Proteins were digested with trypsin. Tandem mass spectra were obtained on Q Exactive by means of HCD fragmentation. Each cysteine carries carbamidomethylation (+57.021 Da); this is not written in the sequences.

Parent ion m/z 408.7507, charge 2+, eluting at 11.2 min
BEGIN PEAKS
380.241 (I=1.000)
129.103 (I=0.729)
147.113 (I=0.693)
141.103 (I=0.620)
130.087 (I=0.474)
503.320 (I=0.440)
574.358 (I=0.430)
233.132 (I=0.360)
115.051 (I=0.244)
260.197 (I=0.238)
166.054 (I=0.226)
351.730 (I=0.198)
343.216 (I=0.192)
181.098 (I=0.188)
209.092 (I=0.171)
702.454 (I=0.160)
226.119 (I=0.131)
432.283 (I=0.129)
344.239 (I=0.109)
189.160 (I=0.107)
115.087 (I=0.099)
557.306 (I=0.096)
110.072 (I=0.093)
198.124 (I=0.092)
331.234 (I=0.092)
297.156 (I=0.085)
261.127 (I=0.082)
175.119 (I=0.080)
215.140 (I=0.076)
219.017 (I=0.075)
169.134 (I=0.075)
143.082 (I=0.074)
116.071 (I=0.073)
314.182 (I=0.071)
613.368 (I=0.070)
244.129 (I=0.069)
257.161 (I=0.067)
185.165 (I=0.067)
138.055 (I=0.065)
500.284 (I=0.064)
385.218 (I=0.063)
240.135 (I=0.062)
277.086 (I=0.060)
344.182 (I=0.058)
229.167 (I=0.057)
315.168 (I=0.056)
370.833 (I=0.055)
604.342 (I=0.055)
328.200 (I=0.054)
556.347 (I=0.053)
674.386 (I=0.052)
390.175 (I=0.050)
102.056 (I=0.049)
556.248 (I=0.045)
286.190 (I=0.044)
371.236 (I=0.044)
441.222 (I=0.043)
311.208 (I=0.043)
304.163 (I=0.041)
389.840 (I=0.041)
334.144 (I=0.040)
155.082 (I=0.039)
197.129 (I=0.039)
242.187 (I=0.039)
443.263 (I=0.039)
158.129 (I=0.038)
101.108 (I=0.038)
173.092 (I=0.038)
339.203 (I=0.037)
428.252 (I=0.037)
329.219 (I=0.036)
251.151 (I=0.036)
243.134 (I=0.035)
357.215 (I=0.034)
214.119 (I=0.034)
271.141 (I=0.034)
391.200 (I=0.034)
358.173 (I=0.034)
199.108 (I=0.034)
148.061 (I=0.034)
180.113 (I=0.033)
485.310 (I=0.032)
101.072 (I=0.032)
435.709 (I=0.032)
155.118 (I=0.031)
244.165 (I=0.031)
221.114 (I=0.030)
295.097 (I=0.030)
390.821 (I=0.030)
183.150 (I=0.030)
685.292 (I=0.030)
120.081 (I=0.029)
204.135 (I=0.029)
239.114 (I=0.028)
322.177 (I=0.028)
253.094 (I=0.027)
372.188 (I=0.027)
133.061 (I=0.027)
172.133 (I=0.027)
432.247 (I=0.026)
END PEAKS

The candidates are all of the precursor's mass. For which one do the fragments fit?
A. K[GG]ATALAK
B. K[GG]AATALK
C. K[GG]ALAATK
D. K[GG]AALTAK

(B)
For the b and y ions, the match counts are 5 for A, 9 for B, 4 for C and 6 for D.

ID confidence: firm, 99%
Assignments: 147.11 is y1, 260.20 is y2, 331.23 is y3, 432.28 is y4, 503.32 is y5, 574.36 is y6, 314.18 is b2, 385.22 is b3, 557.31 is b5, 129.10 is y1-H2O, 130.09 is y1-NH3, 242.19 is y2-H2O, 485.31 is y5-H2O, 556.35 is y6-H2O, 297.16 is b2-NH3, 286.19 is a2, 226.12 is AAT-H2O internal, 244.13 is AAT internal, 315.17 is AATA internal, 357.22 is ATAL internal, 101.11 is imm(K)